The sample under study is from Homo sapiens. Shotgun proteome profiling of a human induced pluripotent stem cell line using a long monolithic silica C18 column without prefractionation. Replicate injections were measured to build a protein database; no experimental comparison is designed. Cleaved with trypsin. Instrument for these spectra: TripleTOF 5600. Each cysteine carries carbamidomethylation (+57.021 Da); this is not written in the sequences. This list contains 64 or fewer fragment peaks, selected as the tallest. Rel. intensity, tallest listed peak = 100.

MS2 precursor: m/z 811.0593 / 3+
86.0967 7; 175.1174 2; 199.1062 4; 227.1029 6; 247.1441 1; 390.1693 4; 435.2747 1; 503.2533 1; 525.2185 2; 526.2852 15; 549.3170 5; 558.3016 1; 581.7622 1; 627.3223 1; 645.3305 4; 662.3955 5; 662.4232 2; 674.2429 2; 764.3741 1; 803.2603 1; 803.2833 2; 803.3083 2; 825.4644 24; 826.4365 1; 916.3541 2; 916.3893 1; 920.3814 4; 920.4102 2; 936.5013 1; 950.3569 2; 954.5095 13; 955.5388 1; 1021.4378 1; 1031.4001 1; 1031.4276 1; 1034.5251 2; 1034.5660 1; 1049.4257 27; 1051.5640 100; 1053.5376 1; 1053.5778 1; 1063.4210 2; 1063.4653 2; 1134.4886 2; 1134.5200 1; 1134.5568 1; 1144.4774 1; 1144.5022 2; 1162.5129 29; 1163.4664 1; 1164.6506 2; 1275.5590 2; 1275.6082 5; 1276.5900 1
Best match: VFIM[Oxidation]DNCEELIPEYLNFIR - 0.99
PTMs: oxidation on M4; Chemical formula: C110H167N25O33S2; Matched intensity: 61%; Bonds covered: 9 of 18; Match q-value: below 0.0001; Source protein: Heat shock protein HSP 90-alpha (HSP90AA1, P07900); Protein positions: 368-386; Order not fixed by the main ion series: V1-F2, I3-L10, F17-I18
Explained peaks:
- y8, 1051.5640
- y6, 825.4644
- y8(2+), 526.2852
- y7, 954.5095
- immonium L/I, 86.0967
- int. PE, 227.1029
- y5, 662.3955
- y4, 549.3170
- int. PEY, 390.1693
- y9, 1164.6506
- y8-NH3, 1034.5251
- y1, 175.1174
- y3, 435.2747
- y7-H2O, 936.5013
- b2, 247.1441
- int. IPEY, 503.2533